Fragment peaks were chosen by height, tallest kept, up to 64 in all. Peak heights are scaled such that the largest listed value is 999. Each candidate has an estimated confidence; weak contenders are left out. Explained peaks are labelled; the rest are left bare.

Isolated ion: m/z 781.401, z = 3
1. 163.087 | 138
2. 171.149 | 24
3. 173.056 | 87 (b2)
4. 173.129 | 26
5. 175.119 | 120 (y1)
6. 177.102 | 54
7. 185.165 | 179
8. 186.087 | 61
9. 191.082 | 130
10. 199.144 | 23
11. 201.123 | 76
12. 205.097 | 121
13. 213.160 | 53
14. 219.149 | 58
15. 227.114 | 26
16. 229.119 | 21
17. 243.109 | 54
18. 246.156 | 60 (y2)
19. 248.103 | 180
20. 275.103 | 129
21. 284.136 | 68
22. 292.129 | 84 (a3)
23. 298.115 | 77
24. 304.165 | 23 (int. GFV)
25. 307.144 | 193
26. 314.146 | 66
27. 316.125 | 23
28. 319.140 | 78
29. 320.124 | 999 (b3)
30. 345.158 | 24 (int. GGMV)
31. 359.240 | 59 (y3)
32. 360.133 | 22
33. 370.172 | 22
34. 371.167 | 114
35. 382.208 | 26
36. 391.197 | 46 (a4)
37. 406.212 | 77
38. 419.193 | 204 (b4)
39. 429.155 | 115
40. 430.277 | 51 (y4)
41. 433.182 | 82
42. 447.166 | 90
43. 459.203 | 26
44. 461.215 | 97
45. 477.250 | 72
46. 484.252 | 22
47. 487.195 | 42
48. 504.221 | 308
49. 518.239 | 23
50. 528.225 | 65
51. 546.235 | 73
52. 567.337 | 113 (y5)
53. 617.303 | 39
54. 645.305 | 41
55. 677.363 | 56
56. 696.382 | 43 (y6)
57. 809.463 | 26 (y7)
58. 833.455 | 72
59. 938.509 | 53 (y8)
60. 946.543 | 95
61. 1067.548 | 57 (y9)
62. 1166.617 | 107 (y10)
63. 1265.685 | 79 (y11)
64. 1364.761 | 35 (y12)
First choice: DGFVISGGGGMVVVEELEHALAR [99%]
Molecular formula: C102H164N28O33S
Theoretical neutral mass: 2341.1736 Da
Backbone bonds with an ion: 15 of 22
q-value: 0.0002
Order not shown by the fragments: D1-G2, I5-M11

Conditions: Organism(s): Vibrio anguillarum. Proteolytic enzyme: trypsin. Fragment spectra were generated by HCD and measured on Q Exactive.